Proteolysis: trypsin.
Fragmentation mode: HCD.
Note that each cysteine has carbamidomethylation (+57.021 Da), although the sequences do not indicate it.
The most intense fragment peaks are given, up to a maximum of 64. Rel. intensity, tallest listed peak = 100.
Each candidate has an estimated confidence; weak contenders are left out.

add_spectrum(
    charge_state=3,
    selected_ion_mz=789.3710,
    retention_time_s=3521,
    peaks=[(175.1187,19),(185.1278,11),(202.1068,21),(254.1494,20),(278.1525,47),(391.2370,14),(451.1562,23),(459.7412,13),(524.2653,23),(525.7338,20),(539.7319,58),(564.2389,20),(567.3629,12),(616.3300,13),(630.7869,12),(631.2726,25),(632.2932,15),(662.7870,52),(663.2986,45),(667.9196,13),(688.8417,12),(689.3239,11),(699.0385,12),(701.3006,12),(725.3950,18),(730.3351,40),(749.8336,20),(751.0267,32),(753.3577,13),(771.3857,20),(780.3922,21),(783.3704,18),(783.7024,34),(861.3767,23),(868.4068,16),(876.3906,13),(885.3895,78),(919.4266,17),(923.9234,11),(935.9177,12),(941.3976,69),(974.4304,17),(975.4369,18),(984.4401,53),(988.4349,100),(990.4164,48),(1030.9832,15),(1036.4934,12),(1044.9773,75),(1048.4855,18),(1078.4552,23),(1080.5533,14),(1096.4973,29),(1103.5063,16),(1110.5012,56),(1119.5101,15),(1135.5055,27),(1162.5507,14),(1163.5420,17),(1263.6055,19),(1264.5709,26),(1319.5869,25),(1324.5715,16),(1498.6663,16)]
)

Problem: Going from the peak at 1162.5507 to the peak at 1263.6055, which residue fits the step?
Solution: That is a gap of 101.0548, so it matches threonine (T) (residue mass 101.0477).

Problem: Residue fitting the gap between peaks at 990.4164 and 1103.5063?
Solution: The match is leucine or isoleucine (L/I): gap 113.0899, residue mass 113.0841.

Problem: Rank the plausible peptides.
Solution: DRTEEVMELTDEQRNELMK 99%

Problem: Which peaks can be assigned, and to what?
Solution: 988.43 (b16(2+)) | 1044.98 (b17(2+)) | 1110.50 (b18(2+)) | 990.42 (b8) | 278.15 (y2) | 730.34 (b6) | 783.70 (prec-NH3(3+)) | 751.03 (y18(3+)) | 631.27 (b5) | 1319.59 (b11) | 524.27 (y8(2+)) | 861.38 (b7) | 1263.61 (y10) | 783.37 (prec-H2O(3+)) | 868.41 (y14(2+)) | 1103.51 (b9) | 632.29 (y10(2+)) | 1162.55 (y9) | 391.24 (y3) | 459.74 (y7(2+)) | 753.36 (y12(2+)) | 688.84 (y11(2+)) | 923.92 (b15(2+))